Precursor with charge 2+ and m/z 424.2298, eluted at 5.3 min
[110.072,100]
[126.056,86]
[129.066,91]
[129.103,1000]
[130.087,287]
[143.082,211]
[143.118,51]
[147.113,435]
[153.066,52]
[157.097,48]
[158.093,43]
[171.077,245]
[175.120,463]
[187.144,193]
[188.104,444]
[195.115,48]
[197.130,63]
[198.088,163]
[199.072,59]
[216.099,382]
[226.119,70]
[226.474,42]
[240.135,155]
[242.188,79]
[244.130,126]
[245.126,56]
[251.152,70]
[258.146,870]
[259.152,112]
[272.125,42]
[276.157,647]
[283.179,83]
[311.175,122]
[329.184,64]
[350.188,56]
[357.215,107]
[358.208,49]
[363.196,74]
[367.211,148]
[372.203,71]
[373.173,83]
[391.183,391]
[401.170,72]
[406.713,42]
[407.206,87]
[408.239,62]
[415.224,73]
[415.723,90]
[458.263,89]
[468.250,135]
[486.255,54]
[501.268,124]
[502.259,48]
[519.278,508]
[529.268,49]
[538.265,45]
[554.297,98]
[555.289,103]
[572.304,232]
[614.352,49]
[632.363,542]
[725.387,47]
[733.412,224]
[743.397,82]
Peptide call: NTIKDEK (confidence 0.99)
Calculated monoisotopic mass: 846.4447 Da | Mass error: +0.4 ppm | Explained intensity: 70% | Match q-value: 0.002 | Residues the ladder does not order: none
Peak annotations: 147.113 is y1 +K | 276.157 is y2 +E | 391.183 is y3 +D | 519.278 is y4 +K | 632.363 is y5 +I | 733.412 is y6 +T | 367.211 is y6++ | 216.099 is b2 +NT | 329.184 is b3 +I | 572.304 is b5 +KD | 129.103 is y1-H2O | 130.087 is y1-NH3 | 258.146 is y2-H2O | 373.173 is y3-H2O | 501.268 is y4-H2O | 502.259 is y4-NH3 | 614.352 is y5-H2O | 358.208 is y6-H2O++ | 198.088 is b2-H2O | 199.072 is b2-NH3 | 311.175 is b3-H2O | 554.297 is b5-H2O | 188.104 is a2 | 415.224 is precursor-H2O++ | 415.723 is precursor-NH3++ | 242.188 is int IK | 244.130 is int KD | 357.215 is int IKD | 458.263 is int TIKD | 486.255 is int IKDE

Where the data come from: Proteolytic enzyme: trypsin. Precursor fragmentation: HCD.